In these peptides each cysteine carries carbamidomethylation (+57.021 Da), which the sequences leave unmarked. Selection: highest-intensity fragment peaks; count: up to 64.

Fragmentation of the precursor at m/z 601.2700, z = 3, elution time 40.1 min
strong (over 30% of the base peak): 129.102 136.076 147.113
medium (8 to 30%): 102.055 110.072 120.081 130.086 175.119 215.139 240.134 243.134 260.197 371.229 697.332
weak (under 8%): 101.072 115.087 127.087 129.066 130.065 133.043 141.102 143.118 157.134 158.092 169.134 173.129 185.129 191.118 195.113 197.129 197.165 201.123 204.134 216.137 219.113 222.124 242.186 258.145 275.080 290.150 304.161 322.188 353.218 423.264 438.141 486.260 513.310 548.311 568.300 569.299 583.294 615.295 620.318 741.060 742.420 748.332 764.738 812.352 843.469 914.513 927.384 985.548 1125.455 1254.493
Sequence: IEKIEDM(ox)DDNCYLK [secure, 99%]
Formula: C75H120N18O29S2 | Theoretical neutral mass: 1800.7910 Da | Precursor error: -1.6 ppm | Matched intensity: 56% | Protein: CD48 antigen (CD48, P09326) | Location: 138-151 | Organism: Homo sapiens | Stretches of unproven order: I1-E2, I4-M7
Annotation:
| m/z | ion |
|---|---|
| 147.11 | y1+ |
| 260.20 | y2+ |
| 423.26 | y3+ |
| 583.29 | y4+ |
| 697.33 | y5+ |
| 812.35 | y6+ |
| 927.38 | y7+ |
| 243.13 | b2+ |
| 371.23 | b3+ |
| 129.10 | y1-H2O+ |
| 130.09 | y1-NH3+ |
| 242.19 | y2-H2O+ |
| 1125.46 | y9-CH4SO+ |
| 1254.49 | y10-CH4SO+ |
| 353.22 | b3-H2O+ |
| 215.14 | a2+ |
| 438.14 | internal-NCY |
| 102.06 | imm(E) |
| 133.04 | imm(C(cam)) |
| 136.08 | imm(Y) |

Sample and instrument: Source organism: Homo sapiens. Sample details: material: peripheral blood mononuclear cells; treatment: inflammatory stimulation; extract: nuclear proteins; method: Q Exactive LC-MS/MS. The proteins had been digested by trypsin. Precursor fragmentation: HCD.